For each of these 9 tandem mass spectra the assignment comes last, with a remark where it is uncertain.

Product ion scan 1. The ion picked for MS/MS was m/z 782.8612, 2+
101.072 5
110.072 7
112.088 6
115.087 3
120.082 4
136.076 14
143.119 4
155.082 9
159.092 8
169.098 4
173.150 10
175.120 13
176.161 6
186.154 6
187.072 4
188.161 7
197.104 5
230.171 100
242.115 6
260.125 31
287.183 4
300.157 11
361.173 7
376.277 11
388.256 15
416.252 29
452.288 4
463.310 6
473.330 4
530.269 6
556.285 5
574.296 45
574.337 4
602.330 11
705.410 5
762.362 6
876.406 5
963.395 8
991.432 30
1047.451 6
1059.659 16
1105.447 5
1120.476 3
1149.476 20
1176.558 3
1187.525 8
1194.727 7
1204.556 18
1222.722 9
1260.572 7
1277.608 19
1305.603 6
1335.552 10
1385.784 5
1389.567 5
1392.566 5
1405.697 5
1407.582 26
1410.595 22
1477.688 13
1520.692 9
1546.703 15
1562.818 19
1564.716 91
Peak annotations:
260.13,y3 +PGS
361.17,y4 +T
574.30,y6 +GR
963.40,y9 +C(+57.02)ND
1149.48,y10 +W
416.25,b1 +(+229.16)-W
602.33,b2 +W
762.36,b3 +C(+57.02)
876.41,b4 +N
991.43,b5 +D
1204.56,b7 +GR
1305.60,b8 +T
242.12,y3-H2O
556.29,y6-H2O
1187.53,b7-NH3
388.26,a1
574.34,a2
1176.56,a7
1277.61,a8
1564.72,parent
112.09,imm. R-NH3
159.09,imm. W
230.17,whole tag
Candidates, best first:
  (+229.16)-WWC(+57.02)NDGRTPGS (99%)
Matched intensity: 59%
Bonds covered: 7 of 10
Order taken from the database: G6-R7, P9-S11

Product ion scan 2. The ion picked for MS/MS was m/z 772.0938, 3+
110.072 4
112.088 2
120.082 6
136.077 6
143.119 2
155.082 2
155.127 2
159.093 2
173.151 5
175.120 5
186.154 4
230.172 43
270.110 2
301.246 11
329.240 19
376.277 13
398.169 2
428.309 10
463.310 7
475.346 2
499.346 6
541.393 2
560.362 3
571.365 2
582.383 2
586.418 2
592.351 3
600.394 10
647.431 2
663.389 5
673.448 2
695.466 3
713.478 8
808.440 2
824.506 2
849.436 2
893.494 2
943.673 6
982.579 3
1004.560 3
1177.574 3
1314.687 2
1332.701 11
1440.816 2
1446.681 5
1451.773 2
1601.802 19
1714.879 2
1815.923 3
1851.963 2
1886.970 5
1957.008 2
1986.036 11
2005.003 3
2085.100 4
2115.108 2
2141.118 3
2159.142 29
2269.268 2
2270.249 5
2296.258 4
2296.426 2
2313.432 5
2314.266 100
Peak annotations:
376.28,y1 +K(+229.16)
463.31,y2 +S
592.35,y3 +E
663.39,y4 +A
1601.80,y13
1714.88,y14 +I
1815.92,y15 +T
1886.97,y16 +A
1986.04,y17 +V
329.24,b1 +(+229.16)-V
428.31,b2 +V
499.35,b3 +A
600.39,b4 +T
713.48,b5 +I
1004.56,b8 +PGD(+21.98)
1451.77,b12
1851.96,b16
849.44,y14-NH3^2+
582.38,b4-H2O
695.47,b5-H2O
1332.70,b11-H2O
301.25,a1
2314.27,parent
120.08,imm. F
230.17,whole tag
Candidates, best first:
  (+229.16)-VVATIPGDQAFTTVAESK(+229.16) + a sodium ion in place of a proton (+21.982 Da) (site open) (90%)

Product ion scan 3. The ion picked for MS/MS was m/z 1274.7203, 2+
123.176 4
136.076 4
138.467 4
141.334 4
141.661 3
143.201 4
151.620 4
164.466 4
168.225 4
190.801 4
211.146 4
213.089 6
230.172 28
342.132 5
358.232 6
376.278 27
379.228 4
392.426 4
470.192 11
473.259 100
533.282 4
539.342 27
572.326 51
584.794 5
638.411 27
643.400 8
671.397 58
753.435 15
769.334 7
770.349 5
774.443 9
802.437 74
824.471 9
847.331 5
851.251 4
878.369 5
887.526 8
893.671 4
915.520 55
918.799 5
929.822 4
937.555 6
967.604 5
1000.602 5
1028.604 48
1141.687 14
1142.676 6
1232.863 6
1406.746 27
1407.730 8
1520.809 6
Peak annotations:
376.28,y1 +K(+229.16)
539.34,y2 +Y
638.41,y3 +V
753.44,y4 +D
824.47,y5 +A
937.56,y6 +I
1406.75,y10
358.23,b2 +(+229.16)-GA
473.26,b3 +D
572.33,b4 +V
671.40,b5 +V
802.44,b6 +M
915.52,b7 +I
1028.60,b8 +L
1141.69,b9 +L
643.40,a5
774.44,a6
887.53,a7
211.15,LP internal
213.09,PD internal
342.13,PDE internal
470.19,PDEQ internal
136.08,imm. Y
230.17,whole tag
Candidates, best first:
  (+229.16)-GADVVMILLPDEQIADVYK(+229.16) isolated at M+1 (85%)
Matched intensity: 83%
Bonds covered: 14 of 18
Order taken from the database: G1-A2, P10-Q13

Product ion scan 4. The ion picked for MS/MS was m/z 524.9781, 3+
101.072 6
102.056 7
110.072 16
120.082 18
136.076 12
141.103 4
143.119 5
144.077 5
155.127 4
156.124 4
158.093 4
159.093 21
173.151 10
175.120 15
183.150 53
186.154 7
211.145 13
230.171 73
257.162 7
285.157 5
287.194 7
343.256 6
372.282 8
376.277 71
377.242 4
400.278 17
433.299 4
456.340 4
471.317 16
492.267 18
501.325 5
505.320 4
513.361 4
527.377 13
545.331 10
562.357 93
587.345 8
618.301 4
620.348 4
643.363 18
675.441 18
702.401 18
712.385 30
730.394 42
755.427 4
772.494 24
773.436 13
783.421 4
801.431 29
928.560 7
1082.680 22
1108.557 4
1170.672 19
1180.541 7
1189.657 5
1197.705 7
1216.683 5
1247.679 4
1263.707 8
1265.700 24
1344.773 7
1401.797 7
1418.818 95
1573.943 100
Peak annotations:
376.28,y1 +K(+229.16)
562.36,y2 +W
675.44,y3 +I
772.49,y4 +P
287.19,b1 +(+229.16)-G
400.28,b2 +I
471.32,b3 +A
643.36,b5 +DG
730.39,b6 +S
801.43,b7 +A
545.33,y2-NH3
712.39,b6-H2O
783.42,b7-H2O
372.28,a2
702.40,a6
773.44,a7
159.09,imm. W
230.17,whole tag
Candidates, best first:
  (+229.16)-GIADGSAPIWK(+229.16) (99%)
Matched intensity: 46%
Bonds covered: 9 of 10
Order taken from the database: D4-G5

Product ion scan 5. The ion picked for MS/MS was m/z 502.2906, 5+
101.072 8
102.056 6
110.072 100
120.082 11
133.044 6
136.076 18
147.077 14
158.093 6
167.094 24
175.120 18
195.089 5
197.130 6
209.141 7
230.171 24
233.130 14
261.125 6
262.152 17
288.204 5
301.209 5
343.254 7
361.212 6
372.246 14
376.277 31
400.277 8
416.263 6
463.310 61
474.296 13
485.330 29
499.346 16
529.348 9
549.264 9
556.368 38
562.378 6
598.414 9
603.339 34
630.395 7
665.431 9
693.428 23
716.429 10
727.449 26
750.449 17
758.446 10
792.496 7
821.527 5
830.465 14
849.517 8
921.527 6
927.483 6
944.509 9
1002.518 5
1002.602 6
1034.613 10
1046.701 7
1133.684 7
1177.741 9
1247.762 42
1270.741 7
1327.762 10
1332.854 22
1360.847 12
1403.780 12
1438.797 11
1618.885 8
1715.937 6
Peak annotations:
175.12,y1 +R
288.20,y2 +L
416.26,y3 +Q
529.35,y4 +I
630.40,y5 +T
727.45,y6 +P
921.53,y7 +H(+57.02)
1034.61,y8 +L
1133.68,y9 +V
1270.74,y10 +H
1327.76,y11 +G
1618.89,y13 +YQ
1715.94,y14 +P
301.21,b1 +(+229.16)-A
372.25,b2 +A
485.33,b3 +L
556.37,b4 +A
693.43,b5 +H
792.50,b6 +V
158.09,y1-NH3
1438.80,y12-NH3
665.43,a5
167.09,GH-CO internal
195.09,GH internal
197.13,VP internal
233.13,PY-CO internal
261.13,PY internal
101.07,imm. Q
110.07,imm. H
136.08,imm. Y
230.17,whole tag
Candidates, best first:
  (+229.16)-AALAHVPYQGHVLH(+57.02)PTIQLR (90%)
Matched intensity: 51%
Bonds covered: 18 of 19
Order taken from the database: Y8-Q9

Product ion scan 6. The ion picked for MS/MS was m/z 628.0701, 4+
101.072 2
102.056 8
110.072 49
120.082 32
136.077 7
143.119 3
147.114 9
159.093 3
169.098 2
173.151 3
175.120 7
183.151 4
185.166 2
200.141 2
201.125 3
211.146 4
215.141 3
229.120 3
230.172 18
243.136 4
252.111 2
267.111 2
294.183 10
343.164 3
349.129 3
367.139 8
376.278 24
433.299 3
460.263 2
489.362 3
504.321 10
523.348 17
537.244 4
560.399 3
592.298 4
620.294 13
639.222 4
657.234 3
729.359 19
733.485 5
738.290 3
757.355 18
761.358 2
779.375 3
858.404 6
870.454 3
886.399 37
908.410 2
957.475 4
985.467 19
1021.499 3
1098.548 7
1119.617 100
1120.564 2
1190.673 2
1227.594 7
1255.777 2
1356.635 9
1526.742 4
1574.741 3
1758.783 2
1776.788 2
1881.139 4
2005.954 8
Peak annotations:
376.28,y1 +K(+229.16)
523.35,y2 +F
733.49,y4 +PL
657.23,b5
1776.79,b15
639.22,b5-H2O
738.29,b6-H2O
1758.78,b15-H2O
985.47,b17-NH3^2+
102.06,a1
367.14,HND internal
110.07,imm. H
120.08,imm. F
230.17,whole tag
Candidates, best first:
  ETC(+57.02)HEVLEELGLHNDPLFK(+229.16) (60%)

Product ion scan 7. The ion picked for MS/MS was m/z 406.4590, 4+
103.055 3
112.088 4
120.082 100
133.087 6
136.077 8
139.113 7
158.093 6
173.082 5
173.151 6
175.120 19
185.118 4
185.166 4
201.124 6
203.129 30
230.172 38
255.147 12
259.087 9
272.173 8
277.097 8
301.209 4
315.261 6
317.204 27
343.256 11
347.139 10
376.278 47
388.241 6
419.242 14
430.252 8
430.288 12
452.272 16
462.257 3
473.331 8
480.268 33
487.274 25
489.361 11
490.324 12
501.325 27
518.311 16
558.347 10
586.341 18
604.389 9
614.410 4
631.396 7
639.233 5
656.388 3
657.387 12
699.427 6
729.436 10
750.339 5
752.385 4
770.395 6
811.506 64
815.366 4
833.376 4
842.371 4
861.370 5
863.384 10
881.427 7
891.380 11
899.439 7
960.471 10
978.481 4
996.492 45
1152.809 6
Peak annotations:
376.28,y1 +K(+229.16)
490.32,y3 +GG
770.40,y5 +E(+37.95)L
899.44,y6 +E
996.49,y7 +P
317.20,b1 +(+229.16)-S
480.27,b2 +Y
752.39,y5-H2O
881.43,y6-H2O
978.48,y7-H2O
462.26,b2-H2O
452.27,a2
120.08,imm. F
136.08,imm. Y
230.17,whole tag
Candidates, best first:
  (+229.16)-SYFPEELGGK(+229.16), carrying a calcium ion in place of two protons (+37.947 Da) at an undetermined site (90%)

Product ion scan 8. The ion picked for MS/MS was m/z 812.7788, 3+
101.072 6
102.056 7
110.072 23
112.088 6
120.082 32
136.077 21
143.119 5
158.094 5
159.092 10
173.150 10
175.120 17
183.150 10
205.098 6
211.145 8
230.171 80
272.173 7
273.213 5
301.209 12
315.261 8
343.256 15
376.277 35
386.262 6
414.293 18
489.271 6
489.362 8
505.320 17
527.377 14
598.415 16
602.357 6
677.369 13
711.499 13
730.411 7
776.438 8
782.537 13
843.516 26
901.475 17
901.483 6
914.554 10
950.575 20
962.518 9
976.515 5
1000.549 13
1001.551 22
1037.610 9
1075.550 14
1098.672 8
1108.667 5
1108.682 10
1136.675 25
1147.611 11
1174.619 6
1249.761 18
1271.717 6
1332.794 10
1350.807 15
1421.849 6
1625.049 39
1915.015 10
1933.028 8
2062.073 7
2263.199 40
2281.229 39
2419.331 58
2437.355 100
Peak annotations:
175.12,y1 +R
1075.55,y13
1174.62,y14 +V
489.27,b2 +(+229.16)-MQ
602.36,b3 +I
730.41,b4 +Q
901.48,b6 +GN
1000.55,b7 +V
1147.61,b8 +F
158.09,y1-NH3
101.07,imm. Q
112.09,imm. R-NH3
120.08,imm. F
230.17,whole tag
1001.55,b7 isotope
Candidates, best first:
  (+229.16)-MQIQGNVFIVTGGASGLGAGTAR isolated at M+2 (90%)
Matched intensity: 24%
Bonds covered: 9 of 22
Order taken from the database: M1-Q2, G5-N6, T11-A22

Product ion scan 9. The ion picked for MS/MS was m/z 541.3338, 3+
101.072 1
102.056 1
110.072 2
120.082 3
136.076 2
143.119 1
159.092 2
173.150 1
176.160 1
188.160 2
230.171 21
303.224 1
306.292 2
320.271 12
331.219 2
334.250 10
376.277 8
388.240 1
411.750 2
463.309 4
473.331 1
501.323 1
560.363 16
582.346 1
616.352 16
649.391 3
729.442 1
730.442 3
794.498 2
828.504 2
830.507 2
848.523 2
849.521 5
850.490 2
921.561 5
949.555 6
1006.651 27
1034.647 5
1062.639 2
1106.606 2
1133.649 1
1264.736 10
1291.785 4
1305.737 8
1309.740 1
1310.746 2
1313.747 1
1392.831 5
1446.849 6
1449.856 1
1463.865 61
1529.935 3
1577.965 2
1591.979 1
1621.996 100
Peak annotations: none made
Candidates, best first: no peptide assigned

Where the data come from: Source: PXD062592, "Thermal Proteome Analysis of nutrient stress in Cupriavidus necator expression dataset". Taxonomy: Cupriavidus necator H16. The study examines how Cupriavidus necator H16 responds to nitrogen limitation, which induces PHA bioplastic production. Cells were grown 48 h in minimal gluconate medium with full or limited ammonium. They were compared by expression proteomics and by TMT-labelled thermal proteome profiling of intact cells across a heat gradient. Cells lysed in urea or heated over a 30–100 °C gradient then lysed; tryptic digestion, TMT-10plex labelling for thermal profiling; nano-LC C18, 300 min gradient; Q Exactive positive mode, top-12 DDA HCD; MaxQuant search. Peptides were produced with trypsin as the protease. Which instrument? Q Exactive. Fragments with a clear isotope pattern were recalculated as singly charged ions.